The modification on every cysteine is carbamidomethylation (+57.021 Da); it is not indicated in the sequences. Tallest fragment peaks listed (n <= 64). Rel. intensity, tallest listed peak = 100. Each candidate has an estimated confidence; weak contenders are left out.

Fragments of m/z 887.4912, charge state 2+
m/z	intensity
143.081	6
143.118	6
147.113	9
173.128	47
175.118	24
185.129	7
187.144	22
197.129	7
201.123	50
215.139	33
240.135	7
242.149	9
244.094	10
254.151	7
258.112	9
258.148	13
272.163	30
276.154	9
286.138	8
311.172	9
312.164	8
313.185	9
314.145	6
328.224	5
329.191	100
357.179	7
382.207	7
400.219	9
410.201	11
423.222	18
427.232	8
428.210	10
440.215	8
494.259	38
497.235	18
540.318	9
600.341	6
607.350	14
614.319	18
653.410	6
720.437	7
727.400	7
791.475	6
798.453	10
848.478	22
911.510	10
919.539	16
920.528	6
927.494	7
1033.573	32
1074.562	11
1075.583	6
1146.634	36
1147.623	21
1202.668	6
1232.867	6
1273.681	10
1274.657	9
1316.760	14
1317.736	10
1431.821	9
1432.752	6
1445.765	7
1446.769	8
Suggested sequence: SLAADGIINAGALIAFEK - 0.99
Mods: none | Calculated mass: 1772.9672 Da | Precursor error: +0.3 ppm | Matched intensity: 49% | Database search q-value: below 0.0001 | Order taken from the database: S1-L2, A4-D5, G6-I7
Peak annotations: internal-AA 143.08; y1 147.11; a2 173.13; internal-LA 185.13; b2 201.12; internal-GAL 242.15; internal-ADG 244.09; b3-H2O 254.15; y2-H2O 258.15; b3 272.16; y2 276.15; internal-AGAL 313.19; internal-NAGA 314.15; internal-ADGI 357.18; y3 423.22; b5-H2O 440.22; y4 494.26; b6-H2O 497.24; y5 607.35; y6 720.44; y7 791.48; y8 848.48; y9 919.54; y10 1033.57; y11 1146.63; y13 1316.76

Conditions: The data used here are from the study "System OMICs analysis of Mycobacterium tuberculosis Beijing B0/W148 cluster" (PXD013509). The sample originates from Mycobacterium tuberculosis. Conditions of this sample: material: cells; medium: Middlebrook 7H9 with OADC; extract: whole-cell lysate, in-gel trypsin digest. Digest: trypsin. The spectra were recorded on Q Exactive.